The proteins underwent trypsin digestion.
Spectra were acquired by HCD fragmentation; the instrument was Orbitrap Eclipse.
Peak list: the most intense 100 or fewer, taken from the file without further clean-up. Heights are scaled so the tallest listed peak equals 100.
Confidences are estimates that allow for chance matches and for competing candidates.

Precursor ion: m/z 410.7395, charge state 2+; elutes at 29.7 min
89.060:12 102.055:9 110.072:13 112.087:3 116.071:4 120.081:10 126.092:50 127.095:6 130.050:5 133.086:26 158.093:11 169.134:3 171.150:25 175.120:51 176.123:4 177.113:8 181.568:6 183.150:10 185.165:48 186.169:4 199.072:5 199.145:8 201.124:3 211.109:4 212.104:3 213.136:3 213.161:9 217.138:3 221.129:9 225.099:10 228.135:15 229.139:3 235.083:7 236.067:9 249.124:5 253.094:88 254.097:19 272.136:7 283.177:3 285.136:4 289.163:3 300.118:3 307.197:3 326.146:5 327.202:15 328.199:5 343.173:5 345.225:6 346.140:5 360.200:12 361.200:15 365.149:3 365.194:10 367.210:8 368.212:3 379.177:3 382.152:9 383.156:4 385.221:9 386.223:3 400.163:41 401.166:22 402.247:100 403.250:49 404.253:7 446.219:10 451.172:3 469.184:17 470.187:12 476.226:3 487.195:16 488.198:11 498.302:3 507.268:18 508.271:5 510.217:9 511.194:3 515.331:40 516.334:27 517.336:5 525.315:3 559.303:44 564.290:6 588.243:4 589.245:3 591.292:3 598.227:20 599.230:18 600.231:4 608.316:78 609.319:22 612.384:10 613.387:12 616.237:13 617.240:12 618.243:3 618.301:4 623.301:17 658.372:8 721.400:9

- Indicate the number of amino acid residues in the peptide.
  7 residues.

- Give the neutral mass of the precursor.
  Using (m/z − 1.00728) × 2, the mass is 819.464 Da.

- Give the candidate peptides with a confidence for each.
  VITFANR
Probability: 0.99
Not ruled out: nothing close

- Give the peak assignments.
  y1	175.120
y2	289.163
y3	360.200
y4	507.268
y5	608.316
y6	721.400
b2	213.161
y1-NH3	158.093
y2-NH3	272.136
y3-NH3	343.173
y5-NH3	591.292
a2	185.165
imm(R-NH3)	112.087
imm(F)	120.081
y1 isotope	176.123
a2 isotope	186.169
y4 isotope	508.271
y5 isotope	609.319

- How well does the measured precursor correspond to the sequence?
  Against the calculated m/z of 410.7374, the error is +5.1 ppm.